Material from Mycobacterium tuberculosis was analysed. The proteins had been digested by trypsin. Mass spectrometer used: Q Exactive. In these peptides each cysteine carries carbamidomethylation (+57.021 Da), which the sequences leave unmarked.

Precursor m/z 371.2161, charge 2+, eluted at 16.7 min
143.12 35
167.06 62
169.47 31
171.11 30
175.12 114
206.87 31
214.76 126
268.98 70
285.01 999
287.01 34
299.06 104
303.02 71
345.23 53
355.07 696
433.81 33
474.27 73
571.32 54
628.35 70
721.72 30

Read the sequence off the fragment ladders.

Precursor at m/z 371.2161 and 2+, hence neutral mass 740.418 Da.

y ions in order from the C-terminus, measured from water plus a proton (19.018):
y1 175.12: +156.10 = R
y3 345.23: +170.11 = possibly A + V, or G + L/I
y4 474.27: +129.04 = E
y5 571.32: +97.05 = P
y6 628.35: +57.03 = G
Intact peptide (MH+) less the final y ion: 113.07 = L/I

Sequence with mass gaps: LGPE<gap 170.11>R. I and L are not distinguished.

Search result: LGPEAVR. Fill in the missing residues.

The gap of 170.11 is AV, calculated 170.106.
Total: 740.418 Da calculated, 740.418 Da from the precursor.

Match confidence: 0.99
Ion assignments: 143.12 is a2+ | 171.11 is b2+ | 175.12 is y1+ | 345.23 is y3+ | 474.27 is y4+ | 571.32 is y5+ | 628.35 is y6+